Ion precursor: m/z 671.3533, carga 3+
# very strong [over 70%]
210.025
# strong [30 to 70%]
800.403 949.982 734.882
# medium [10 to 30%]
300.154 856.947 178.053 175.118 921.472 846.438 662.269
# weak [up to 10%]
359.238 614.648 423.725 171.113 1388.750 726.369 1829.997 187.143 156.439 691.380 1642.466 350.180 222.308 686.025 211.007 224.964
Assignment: IGEIMSIERHPGAFDIAR
Match confidence: 0.99
Close rivals: n/a
Modified residues: none
Molecular formula: C88H142N26O26S
Calculated monoisotopic mass: 2011.0309 Da
Mass error: +3.5 ppm
Cleavages seen: 8 of 17
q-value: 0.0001
Protein match: 40S ribosomal protein S4 (rpS4-3, O62594)
Species: Trypanosoma cruzi
Ions assigned: 175.118 y1; 359.238 y3; 846.438 y8; 423.725 y8^2; 734.882 y13^2; 800.403 y14^2; 856.947 y15^2; 921.472 y16^2; 614.648 y16^3; 949.982 y17^2; 171.113 b2; 300.154 b3; 726.369 y13-NH3^2

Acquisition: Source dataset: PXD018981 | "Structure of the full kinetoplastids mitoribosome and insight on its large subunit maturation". Species in the dataset: Leishmania tarentolae and Trypanosoma cruzi cruzi. Digested with trypsin. Spectra from Q Exactive.